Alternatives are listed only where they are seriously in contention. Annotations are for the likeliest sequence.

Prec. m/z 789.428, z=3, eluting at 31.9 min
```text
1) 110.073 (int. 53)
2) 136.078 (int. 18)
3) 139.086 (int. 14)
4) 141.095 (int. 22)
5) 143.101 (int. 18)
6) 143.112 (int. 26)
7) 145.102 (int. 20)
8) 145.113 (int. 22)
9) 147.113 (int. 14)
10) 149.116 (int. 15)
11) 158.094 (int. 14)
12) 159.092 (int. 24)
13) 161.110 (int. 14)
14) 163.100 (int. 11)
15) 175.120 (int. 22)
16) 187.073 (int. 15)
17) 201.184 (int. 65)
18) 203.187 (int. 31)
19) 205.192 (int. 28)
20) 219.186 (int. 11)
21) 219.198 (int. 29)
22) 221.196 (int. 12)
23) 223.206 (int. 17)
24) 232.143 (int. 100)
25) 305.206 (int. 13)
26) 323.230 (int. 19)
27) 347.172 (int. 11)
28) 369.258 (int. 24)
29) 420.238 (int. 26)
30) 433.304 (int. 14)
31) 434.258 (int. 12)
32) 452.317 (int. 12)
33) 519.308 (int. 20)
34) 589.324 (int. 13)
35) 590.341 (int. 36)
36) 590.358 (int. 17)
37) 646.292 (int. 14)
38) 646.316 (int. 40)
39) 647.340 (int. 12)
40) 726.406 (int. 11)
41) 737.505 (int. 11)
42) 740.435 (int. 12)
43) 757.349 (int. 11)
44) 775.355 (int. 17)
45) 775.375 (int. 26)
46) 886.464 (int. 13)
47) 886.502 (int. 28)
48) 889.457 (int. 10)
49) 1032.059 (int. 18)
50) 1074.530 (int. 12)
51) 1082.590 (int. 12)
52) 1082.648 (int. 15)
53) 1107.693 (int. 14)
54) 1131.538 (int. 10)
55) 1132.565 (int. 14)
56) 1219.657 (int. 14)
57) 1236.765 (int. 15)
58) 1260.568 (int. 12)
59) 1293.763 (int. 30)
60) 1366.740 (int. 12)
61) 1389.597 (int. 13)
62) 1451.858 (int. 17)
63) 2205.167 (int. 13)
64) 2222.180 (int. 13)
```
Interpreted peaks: {"175.120": "y1", "232.143": "y2", "737.505": "b1", "369.258": "b1^2", "1107.693": "b4", "1236.765": "b5", "1293.763": "b6", "740.435": "b7^2", "158.094": "y1-17", "757.349": "y7-17", "159.092": "imm(W)"}
Possible peptides:
1) [iTRAQ8plex]-K[iTRAQ8plex]LQEEGWLEGELNGR (0.90)
PTMs: an iTRAQ 8-plex tag on the N-terminus and an iTRAQ 8-plex tag on K1; Formula: C90[13C]14H168N28[15N]2O32; Intensity explained: 22%; Cleavages seen: 7 of 14; Protein match: CD2 associated protein (CD2AP, A0ABI7XU00); Residues: 31-45; Taxon: Felis catus; Neutral mass: 2365.262 Da; Residues whose order the peaks leave open: L2-E4, L8-N13

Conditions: Sample source (organism): Felis catus. Protein digestion was performed with trypsin. The instrument in this experiment was TripleTOF 5600.